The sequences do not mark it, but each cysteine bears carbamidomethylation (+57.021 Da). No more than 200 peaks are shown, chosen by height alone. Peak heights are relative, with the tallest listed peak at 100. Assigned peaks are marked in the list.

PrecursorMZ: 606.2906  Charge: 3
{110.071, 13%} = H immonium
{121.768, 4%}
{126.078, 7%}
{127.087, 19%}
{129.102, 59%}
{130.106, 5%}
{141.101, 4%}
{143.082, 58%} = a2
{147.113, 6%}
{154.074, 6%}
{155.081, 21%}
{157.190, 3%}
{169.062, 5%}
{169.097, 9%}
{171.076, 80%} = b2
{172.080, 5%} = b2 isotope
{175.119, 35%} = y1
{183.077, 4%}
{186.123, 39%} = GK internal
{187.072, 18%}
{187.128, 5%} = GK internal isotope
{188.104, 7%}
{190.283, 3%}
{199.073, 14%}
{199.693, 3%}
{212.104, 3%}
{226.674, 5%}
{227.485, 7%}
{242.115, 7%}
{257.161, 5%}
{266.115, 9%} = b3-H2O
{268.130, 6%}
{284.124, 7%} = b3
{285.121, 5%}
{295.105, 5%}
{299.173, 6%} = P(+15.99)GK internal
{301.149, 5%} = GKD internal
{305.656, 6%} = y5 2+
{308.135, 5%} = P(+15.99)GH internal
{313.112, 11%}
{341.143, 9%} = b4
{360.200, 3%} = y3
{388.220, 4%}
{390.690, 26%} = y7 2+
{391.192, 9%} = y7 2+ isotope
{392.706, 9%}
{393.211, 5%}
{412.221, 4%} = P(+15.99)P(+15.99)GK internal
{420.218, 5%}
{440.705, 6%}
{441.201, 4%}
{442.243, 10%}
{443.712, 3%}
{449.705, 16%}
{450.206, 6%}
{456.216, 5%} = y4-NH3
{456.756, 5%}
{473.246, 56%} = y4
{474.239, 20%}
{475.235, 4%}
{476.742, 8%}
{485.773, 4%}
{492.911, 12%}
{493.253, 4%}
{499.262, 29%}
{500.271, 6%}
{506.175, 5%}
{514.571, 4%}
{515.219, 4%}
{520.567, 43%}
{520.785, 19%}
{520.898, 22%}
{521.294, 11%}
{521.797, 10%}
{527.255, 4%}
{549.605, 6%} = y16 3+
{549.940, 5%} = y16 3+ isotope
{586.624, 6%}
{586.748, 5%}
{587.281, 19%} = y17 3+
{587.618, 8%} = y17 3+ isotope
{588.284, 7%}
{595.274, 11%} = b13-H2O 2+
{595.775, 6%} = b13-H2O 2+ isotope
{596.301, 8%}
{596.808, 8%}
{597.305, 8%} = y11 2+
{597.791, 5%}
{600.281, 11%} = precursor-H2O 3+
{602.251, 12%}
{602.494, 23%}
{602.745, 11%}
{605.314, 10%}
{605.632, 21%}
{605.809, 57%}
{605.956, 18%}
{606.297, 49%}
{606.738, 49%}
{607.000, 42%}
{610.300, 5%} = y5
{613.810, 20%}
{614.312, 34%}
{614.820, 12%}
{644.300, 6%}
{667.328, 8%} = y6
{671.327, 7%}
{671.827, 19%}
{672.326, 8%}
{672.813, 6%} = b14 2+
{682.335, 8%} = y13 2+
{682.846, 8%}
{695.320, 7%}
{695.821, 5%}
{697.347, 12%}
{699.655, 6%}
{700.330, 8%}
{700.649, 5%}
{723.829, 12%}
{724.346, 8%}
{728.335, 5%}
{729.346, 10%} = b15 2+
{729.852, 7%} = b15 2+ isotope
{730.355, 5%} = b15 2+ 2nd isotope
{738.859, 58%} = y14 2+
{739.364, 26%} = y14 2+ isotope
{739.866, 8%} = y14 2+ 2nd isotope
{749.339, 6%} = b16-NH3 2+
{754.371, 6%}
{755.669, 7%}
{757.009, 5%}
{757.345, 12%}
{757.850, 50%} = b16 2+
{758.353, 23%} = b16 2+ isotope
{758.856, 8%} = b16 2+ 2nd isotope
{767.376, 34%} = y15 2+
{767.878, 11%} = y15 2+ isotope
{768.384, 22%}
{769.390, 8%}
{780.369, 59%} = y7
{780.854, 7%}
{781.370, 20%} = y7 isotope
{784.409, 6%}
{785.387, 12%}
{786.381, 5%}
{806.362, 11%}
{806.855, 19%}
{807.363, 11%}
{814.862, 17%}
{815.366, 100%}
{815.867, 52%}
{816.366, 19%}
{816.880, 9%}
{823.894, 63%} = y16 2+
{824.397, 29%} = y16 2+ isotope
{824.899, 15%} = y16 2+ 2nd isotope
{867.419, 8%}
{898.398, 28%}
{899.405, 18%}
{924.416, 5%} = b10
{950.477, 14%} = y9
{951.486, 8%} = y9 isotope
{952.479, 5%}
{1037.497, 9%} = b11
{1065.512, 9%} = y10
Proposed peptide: GP(+15.99)P(+15.99)GP(+15.99)P(+15.99)GKDGLP(+15.99)GHP(+15.99)GQR
Estimated probability: 0.75

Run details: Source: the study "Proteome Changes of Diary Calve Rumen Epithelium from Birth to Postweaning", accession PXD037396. Organism(s): Bos taurus. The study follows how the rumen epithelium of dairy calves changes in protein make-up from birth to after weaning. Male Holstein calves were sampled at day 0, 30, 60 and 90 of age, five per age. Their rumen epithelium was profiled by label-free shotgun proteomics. Recorded for this sample: strain: Holstein; material: rumen epithelium. Peptides were produced with trypsin as the protease. Instrument: Q Exactive HF, HCD.